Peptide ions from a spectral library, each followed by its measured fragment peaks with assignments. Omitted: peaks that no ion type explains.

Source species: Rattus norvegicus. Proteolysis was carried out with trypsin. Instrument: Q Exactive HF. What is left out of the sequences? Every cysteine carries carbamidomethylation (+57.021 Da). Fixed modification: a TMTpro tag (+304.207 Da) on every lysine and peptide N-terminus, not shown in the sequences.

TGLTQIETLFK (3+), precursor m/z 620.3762
120.08 [7] "immonium F"
187.14 [6] "LT-CO internal"
197.13 [4] "LT-H2O internal"
212.10 [7] "TQ-H2O internal"
213.09 [7] "ET-H2O internal"
214.16 [2] "QI-CO internal"
215.14 [4] "LT internal"
225.12 [1] "IE-H2O internal"
230.11 [7] "TQ internal"
231.10 [2] "ET internal"
242.15 [1] "QI internal"
243.13 [5] "IE internal"
299.70 [1] "y2++"
305.21 [5] "intact tag"
326.17 [10] "IET-H2O internal"
344.18 [3] "IET internal"
406.26 [5] "b1"
451.32 [42] "y1"
463.28 [16] "b2"
548.37 [6] "a3"
576.37 [50] "b3"
598.39 [90] "y2"
649.42 [3] "a4"
659.40 [45] "b4-H2O"
677.41 [39] "b4"
694.44 [6] "y3-NH3"
711.47 [16] "y3"
777.48 [7] "a5"
787.46 [29] "b5-H2O"
794.51 [1] "y4-H2O"
805.47 [100] "b5"
812.52 [17] "y4"
890.56 [4] "a6"
901.53 [2] "b6-NH3"
918.56 [20] "b6"
923.55 [5] "y5-H2O"
941.56 [8] "y5"
1047.60 [8] "b7"
1054.65 [2] "y6"
1130.64 [13] "b8-H2O"
1148.65 [4] "b8"
Certainty: near certain